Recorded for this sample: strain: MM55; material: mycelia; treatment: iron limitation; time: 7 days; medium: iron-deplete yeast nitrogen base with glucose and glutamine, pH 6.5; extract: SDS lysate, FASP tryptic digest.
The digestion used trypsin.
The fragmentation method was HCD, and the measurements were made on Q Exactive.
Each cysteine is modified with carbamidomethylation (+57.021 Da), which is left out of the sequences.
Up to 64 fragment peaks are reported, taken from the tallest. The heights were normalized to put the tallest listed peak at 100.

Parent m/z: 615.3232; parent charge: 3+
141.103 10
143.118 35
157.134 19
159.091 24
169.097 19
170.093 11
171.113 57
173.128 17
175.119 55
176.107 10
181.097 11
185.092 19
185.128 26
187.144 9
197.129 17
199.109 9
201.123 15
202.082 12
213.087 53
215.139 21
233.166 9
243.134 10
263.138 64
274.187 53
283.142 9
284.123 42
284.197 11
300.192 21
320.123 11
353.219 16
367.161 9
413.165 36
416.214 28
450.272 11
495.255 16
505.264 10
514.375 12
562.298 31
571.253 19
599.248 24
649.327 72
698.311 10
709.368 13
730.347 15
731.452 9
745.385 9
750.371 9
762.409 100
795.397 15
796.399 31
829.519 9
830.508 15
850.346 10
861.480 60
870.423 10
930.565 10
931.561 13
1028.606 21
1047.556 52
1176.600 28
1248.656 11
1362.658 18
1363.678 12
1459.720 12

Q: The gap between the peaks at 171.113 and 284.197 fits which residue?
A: It works out to 113.084, which fits leucine or isoleucine (L/I) (residue mass 113.084).

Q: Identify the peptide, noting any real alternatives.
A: VALTPDAEWVLSGSKDR (secure, 99%)

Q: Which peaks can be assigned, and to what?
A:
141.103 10 none
143.118 35 a2
157.134 19 none
159.091 24 imm(W)
169.097 19 none
170.093 11 none
171.113 57 b2
173.128 17 none
175.119 55 y1
176.107 10 none
181.097 11 none
185.092 19 none
185.128 26 none
187.144 9 none
197.129 17 none
199.109 9 none
201.123 15 none
202.082 12 none
213.087 53 none
215.139 21 none
233.166 9 none
243.134 10 none
263.138 64 none
274.187 53 none
283.142 9 none
284.123 42 internal PDA
284.197 11 b3
300.192 21 internal VLS
320.123 11 none
353.219 16 none
367.161 9 none
413.165 36 internal PDAE
416.214 28 none
450.272 11 none
495.255 16 none
505.264 10 none
514.375 12 none
562.298 31 y5
571.253 19 none
599.248 24 internal PDAEW
649.327 72 y6
698.311 10 internal PDAEWV
709.368 13 none
730.347 15 none
731.452 9 none
745.385 9 y7-NH3
750.371 9 none
762.409 100 y7
795.397 15 none
796.399 31 none
829.519 9 none
830.508 15 none
850.346 10 none
861.480 60 y8
870.423 10 none
930.565 10 none
931.561 13 none
1028.606 21 none
1047.556 52 y9
1176.600 28 y10
1248.656 11 none
1362.658 18 y12
1363.678 12 none
1459.720 12 y13

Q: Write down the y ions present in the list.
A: y1, y5, y6, y7, y8, y9, y10, y12 and y13.